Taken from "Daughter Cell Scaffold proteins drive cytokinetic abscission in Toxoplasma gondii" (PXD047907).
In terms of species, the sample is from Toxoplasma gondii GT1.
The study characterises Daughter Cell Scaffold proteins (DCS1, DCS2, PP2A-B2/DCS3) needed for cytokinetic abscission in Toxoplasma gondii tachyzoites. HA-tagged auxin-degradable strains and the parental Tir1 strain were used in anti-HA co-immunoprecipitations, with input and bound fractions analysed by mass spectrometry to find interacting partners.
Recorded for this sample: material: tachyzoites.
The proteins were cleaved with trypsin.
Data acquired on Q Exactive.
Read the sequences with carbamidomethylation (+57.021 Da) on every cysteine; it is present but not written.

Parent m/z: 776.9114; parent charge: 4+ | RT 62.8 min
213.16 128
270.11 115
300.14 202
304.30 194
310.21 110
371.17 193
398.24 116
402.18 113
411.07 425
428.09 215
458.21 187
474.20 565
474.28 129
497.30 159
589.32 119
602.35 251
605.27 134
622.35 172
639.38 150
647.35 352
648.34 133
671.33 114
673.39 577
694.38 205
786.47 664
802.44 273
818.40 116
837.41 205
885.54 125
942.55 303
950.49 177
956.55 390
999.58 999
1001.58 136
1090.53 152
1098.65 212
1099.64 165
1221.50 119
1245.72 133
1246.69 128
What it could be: {"LVANVAAYAQCQISPMAAFVGGVLAQEVVK": 0.90}
Theoretical neutral mass: 3103.6198 Da
Share of listed intensity explained: 52%
Bonds covered: 14 of 29
Source protein: E1 ubiquitin-activating enzyme (TGGT1_290290, S7UQ93)
Residues: 376-405
Taxon: Toxoplasma gondii
Measured neutral mass: 3103.616 Da
Order taken from the database: L1-V2, A3-N4, A9-A18, E27-K30
Peaks accounted for: b2 = 213.16; PMA internal = 300.14; PMAA internal = 371.17; b4 = 398.24; CQI internal = 402.18; y4 = 474.28; b5 = 497.30; y5 = 602.35; b7-NH3 = 622.35; b7 = 639.38; y6 = 673.39; y7 = 786.47; b8 = 802.44; y8 = 885.54; y9 = 942.55; y10 = 999.58; y11 = 1098.65; y12 = 1245.72